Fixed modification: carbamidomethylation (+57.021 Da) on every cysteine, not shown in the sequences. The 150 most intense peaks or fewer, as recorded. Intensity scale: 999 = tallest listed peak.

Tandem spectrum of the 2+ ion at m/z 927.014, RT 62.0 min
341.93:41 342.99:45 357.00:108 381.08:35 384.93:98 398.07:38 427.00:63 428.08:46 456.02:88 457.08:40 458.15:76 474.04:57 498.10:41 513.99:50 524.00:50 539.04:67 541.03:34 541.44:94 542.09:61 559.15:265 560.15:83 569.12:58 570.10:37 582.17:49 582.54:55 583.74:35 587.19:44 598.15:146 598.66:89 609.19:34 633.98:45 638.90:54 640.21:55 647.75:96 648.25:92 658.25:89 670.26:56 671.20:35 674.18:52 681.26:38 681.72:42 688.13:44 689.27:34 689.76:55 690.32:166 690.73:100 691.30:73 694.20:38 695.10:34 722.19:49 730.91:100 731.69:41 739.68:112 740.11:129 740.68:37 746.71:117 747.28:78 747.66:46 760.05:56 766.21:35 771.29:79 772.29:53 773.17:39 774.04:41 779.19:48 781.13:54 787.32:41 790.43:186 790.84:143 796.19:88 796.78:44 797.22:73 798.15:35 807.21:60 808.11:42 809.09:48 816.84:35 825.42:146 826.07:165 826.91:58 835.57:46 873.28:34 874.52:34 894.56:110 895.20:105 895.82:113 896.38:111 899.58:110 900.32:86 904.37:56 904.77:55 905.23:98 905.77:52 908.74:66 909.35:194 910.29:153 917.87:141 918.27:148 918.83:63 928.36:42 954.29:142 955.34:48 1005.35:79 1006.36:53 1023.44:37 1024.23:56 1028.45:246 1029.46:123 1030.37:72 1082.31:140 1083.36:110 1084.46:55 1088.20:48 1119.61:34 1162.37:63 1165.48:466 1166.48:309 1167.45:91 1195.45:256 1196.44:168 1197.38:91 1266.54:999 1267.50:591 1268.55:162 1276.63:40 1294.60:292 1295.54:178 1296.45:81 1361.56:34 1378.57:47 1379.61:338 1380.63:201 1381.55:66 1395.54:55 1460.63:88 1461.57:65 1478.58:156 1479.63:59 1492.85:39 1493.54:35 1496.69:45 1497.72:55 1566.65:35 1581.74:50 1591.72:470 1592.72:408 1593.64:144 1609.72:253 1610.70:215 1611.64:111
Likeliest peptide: MAASLITHEQIVTTLPK, firm
Mods: none
Intensity explained: 57%
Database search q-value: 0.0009
Specificity: one end was not made by the enzyme
Explained peaks: 342.99 = b4-H2O+, 357.00 = y3+, 456.02 = b5-H2O+, 458.15 = y4+, 474.04 = b5+, 559.15 = y5+, 560.15 = y5+ iso1, 569.12 = b6-H2O+, 587.19 = b6+, 598.15 = b11++, 640.21 = y6-H2O+, 647.75 = b12++, 658.25 = y6+, 670.26 = b7-H2O+, 688.13 = b7+, 690.32 = y12++, 746.71 = y13++, 771.29 = y7+, 790.43 = y14++, 807.21 = b8-H2O+, 825.42 = b8+, 826.07 = y15++, 917.87 = precursor-H2O++, 954.29 = b9+, 955.34 = b9+ iso1, 1028.45 = y9+, 1029.46 = y9+ iso1, 1082.31 = b10+, 1083.36 = b10+ iso1, 1165.48 = y10+, 1166.48 = y10+ iso1, 1195.45 = b11+, 1196.44 = b11+ iso1, 1266.54 = y11+, 1267.50 = y11+ iso1, 1294.60 = b12+, 1295.54 = b12+ iso1, 1378.57 = b13-NH3+, 1379.61 = y12+, 1380.63 = y12+ iso1, 1395.54 = b13+, 1478.58 = b14-H2O+, 1496.69 = b14+, 1581.74 = a15+, 1591.72 = b15-H2O+, 1592.72 = b15-H2O+ iso1, 1609.72 = b15+, 1610.70 = b15+ iso1

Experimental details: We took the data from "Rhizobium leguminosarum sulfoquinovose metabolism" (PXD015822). Source species: Rhizobium cf. leguminosarum. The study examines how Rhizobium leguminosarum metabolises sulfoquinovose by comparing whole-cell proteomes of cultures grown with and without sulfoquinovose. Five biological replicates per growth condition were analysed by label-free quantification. Sample conditions: material: whole cell lysate; treatment: sulfoquinovose. Protease used: trypsin. Spectra were recorded on LTQ Orbitrap Elite using CID fragmentation. Fragment masses are of low resolution, good to about 0.5 m/z.